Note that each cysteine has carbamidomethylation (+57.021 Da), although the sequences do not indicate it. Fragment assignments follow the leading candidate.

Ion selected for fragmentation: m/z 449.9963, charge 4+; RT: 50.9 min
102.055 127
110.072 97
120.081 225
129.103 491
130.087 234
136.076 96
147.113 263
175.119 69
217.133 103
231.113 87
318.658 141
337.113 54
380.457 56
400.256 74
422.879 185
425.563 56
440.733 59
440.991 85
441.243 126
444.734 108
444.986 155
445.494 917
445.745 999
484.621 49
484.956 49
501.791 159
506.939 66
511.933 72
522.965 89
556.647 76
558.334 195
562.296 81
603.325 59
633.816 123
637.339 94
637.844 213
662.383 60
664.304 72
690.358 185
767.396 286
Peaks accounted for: y1 (147.113), y4 (400.256), y9 2+ (501.791), y10 2+ (558.334), y12 2+ (662.383), y13 3+ (484.621), y14 3+ (522.965), y15 3+ (556.647), y1-H2O (129.103), y1-NH3 (130.087), b6-H2O (664.304), b11-H2O 2+ (633.816), b12-H2O 2+ (690.358), b14-H2O 2+ (767.396), a1 (102.055), parent-H2O 4+ (445.494), parent-NH3 4+ (445.745), imm(H) (110.072), imm(F) (120.081), y13 3+ iso1 (484.956)
Likeliest peptide: ETDKAHIFRADLPGVK, 0.99
Modified residues: none
Elemental formula: C80H129N23O24
Theoretical neutral mass: 1795.9581 Da
Neutral mass: 1795.956 Da

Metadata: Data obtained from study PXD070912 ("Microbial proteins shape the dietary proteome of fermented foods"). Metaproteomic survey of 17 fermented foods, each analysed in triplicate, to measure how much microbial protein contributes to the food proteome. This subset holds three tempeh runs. The sample: material: tempeh; extract: SDS lysate, S-Trap tryptic peptides. Protease for the digest: trypsin. Instrument: Orbitrap Exploris 480, HCD.